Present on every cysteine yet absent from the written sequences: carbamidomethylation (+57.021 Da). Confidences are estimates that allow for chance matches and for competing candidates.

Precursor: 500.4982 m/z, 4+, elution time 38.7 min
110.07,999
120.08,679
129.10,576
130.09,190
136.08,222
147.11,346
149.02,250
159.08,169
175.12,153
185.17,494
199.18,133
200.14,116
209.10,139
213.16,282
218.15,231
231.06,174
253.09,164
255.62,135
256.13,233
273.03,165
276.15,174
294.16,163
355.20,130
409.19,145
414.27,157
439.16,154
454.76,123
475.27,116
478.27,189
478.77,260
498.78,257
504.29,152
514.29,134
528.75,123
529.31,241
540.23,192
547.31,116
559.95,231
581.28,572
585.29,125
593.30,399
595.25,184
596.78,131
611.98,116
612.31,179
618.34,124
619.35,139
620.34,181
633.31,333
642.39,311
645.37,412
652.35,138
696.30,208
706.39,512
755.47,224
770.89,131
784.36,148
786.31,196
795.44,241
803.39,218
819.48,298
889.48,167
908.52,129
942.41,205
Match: TGVHDADFEAHIIDM[+15.9949]LAK
Reliability: secure
Modifications: oxidation on M15
Share of listed intensity explained: 52%
Bonds covered: 13 of 17
Organism: Homo sapiens
Neutral mass: 1997.964 Da
Residues the ladder does not order: H4-D5, A6-D7, F8-E9, M15-L16
Fragment ions: 147.11 (y1 +K), 218.15 (y2 +A), 478.27 (y4 +M[+15.9949]L), 593.30 (y5 +D), 706.39 (y6 +I), 819.48 (y7 +I), 478.77 (y8^2 +H), 514.29 (y9^2 +A), 652.35 (y11^2 +FE), 581.28 (y15^3), 633.31 (y17^3 +GV), 159.08 (b2 +TG), 255.62 (b5^2 +VHD), 696.30 (b7 +AD), 129.10 (y1-H2O), 130.09 (y1-NH3), 200.14 (y2-H2O), 414.27 (y4-CH4SO), 642.39 (y6-CH4SO), 755.47 (y7-CH4SO), 620.34 (y11-CH4SO^2), 294.16 (internal GVH), 409.19 (internal GVHD), 439.16 (internal HDAD), 110.07 (imm H), 120.08 (imm F)

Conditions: The sample under study is from Homo sapiens. Proteins were subjected to digestion with trypsin. Ion dissociation was performed by HCD.